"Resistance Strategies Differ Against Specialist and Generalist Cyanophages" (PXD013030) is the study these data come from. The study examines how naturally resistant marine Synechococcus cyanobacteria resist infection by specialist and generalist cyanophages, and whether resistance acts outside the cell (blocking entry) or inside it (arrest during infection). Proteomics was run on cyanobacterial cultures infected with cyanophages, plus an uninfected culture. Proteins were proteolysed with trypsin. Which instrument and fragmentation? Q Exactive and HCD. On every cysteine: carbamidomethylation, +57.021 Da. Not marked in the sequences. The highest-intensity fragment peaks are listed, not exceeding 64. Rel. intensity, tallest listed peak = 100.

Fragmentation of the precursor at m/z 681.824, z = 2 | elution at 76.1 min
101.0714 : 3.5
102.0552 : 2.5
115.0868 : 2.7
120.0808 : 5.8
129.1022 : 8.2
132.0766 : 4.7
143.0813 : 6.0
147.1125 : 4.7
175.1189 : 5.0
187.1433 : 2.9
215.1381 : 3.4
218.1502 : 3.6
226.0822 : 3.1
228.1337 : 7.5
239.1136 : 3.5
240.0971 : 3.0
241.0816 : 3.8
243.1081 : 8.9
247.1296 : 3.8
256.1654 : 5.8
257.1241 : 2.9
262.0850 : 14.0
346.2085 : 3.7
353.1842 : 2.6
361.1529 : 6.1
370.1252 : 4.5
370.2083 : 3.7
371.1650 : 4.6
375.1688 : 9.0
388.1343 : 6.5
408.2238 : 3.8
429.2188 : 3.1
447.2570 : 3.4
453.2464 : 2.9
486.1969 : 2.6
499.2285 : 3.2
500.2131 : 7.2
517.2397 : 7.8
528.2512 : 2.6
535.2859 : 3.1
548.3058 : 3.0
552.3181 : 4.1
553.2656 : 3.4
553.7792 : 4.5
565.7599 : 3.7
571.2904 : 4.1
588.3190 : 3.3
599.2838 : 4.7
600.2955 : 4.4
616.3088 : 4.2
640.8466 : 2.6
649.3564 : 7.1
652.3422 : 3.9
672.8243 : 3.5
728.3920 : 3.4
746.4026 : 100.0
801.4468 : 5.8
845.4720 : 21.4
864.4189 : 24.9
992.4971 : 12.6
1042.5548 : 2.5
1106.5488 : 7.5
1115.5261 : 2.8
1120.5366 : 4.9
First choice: NQQQPDVSGSFR
Confidence in the match: very high
Runners-up: -
PTMs: none
Calculated monoisotopic mass: 1361.6324 Da
Share of listed intensity explained: 17%
Bond coverage: 6 of 11
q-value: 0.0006
Measured neutral mass: 1361.633 Da
Labelled peaks: 101.0714 immonium Q; 120.0808 immonium F; 175.1189 y1; 226.0822 b2-NH3; 243.1081 b2; 371.1650 b3; 499.2285 b4; 553.2656 y5; 652.3422 y6; 672.8243 precursor-H2O^2; 864.4189 y8; 1120.5366 y10